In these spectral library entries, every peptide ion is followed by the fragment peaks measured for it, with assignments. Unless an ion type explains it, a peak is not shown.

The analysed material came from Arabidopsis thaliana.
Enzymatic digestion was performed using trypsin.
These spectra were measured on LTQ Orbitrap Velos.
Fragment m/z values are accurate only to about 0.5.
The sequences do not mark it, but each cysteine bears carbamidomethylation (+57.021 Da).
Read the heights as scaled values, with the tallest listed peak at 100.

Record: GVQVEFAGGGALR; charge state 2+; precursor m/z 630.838
285.21 12 b3
288.29 11 y2
359.33 10 y3
384.30 16 b4
416.27 22 y4
473.27 39 y5
474.25 11 y5 13C
513.34 31 b5
530.28 100 y6
531.38 23 y6 13C
552.94 48 y11^2
601.20 49 y7
621.65 93 parent-H2O^2
660.26 27 b6
731.32 73 b7
732.43 24 b7 13C
748.40 57 y8
749.46 18 y8 13C
788.30 35 b8
789.42 19 b8 13C
827.47 9 b9-H2O
845.44 23 b9
846.42 12 b9 13C
877.48 53 y9
878.54 26 y9 13C
955.49 5 b11-H2O
973.55 12 b11
974.53 8 b11 13C
976.60 29 y10
977.59 16 y10 13C
ID confidence: 0.99

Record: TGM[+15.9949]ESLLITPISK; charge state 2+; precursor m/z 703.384
435.36 14 b4
444.37 50 y4
445.36 9 y4 13C
486.44 11 y9^2
545.36 100 y5
546.40 16 y5 13C
617.35 52 b6-H2O
658.48 68 y6
748.52 32 b7
771.63 58 y7
772.63 20 y7 13C
861.62 38 b8
867.74 20 y8-NH3
884.74 36 y8
971.90 30 y9
972.84 14 y9 13C
ID confidence: 0.98

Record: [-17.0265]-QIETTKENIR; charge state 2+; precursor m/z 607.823
175.15 5 y1
197.13 5 a2
225.12 4 b2
354.20 4 b3
402.20 15 y3
431.35 26 y7^2
437.25 8 b4-H2O
455.22 7 b4
495.71 9 y8^2
531.27 45 y4
532.30 15 y4 13C
538.20 18 b5-H2O
598.59 100 parent-H2O^2
659.39 40 y5
660.46 8 y5 13C
760.33 29 y6
761.28 12 y6 13C
813.44 6 b7
844.46 2 y7-NH3
861.39 14 y7
862.53 5 y7 13C
910.42 1 b8-NH3
927.42 3 b8
928.45 2 b8 13C
1040.59 4 b9
ID confidence: 0.99

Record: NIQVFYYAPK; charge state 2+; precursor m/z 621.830
200.09 22 a2
228.08 25 b2
244.31 9 y2
315.26 13 y3
338.16 3 b3-H2O
356.25 23 b3
455.26 30 b4
456.28 6 b4 13C
478.38 11 y4
613.02 63 parent-H2O^2
641.28 21 y5
788.40 60 y6
789.38 31 y6 13C
887.53 53 y7
888.48 32 y7 13C
911.39 9 b7-NH3
928.47 17 b7
929.50 4 b7 13C
982.49 7 b8-NH3
983.57 4 b8-NH3 13C
999.50 15 b8
1000.50 3 b8 13C
1015.48 100 y8
1016.49 48 y8 13C
1096.63 3 b9
ID confidence: 0.99

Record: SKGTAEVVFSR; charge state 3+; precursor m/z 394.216
175.07 5 y1
216.10 9 b2
244.17 4 y2-H2O
254.60 36 y4^2
262.15 16 y2
304.23 20 y5^2
337.24 45 b7^2
409.21 100 y3
460.35 9 b9^2
508.30 45 y4
509.33 5 y4 13C
557.31 8 b6-NH3
574.31 24 b6
575.24 6 b6 13C
607.45 9 y5
673.42 50 b7
674.41 5 b7 13C
772.53 3 b8
ID confidence: 0.99